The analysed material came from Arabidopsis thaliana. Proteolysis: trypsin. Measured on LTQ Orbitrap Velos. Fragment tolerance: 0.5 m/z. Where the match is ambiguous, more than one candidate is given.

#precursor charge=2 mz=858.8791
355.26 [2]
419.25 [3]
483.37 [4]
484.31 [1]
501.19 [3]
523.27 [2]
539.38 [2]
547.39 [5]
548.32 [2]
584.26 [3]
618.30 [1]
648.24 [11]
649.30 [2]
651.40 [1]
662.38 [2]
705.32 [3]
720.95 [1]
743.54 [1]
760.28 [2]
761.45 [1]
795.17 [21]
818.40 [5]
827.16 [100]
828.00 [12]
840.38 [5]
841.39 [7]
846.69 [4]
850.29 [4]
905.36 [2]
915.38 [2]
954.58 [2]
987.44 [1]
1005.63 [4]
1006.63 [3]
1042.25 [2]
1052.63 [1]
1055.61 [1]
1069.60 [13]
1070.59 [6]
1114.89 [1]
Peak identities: y3+ +PM(+15.99)R 419.25, y4+ +K 547.39, y5+ +D 662.38, y8+ +PFY 1069.60, b4+ 501.19, b5+ +F 648.24, y7-H2O+ 954.58, y4+ isotope 548.32, b5+ isotope 649.30, y8+ isotope 1070.59
Assignment: (-17.03)-QM(+15.99)QNFPFYDKPM(+15.99)R, probability 0.90
Mods: cyclisation to pyroglutamate on the N-terminus, oxidation on M2 and oxidation on M12
Formula: C77H109N19O22S2
Calculated mass: 1715.7436 Da
Error: +0.0 ppm
Explained intensity: 20%
Backbone bonds with an ion: 5 of 12
Observed mass: 1715.744 Da
Order taken from the database: Q1-N4, P6-Y8, P11-R13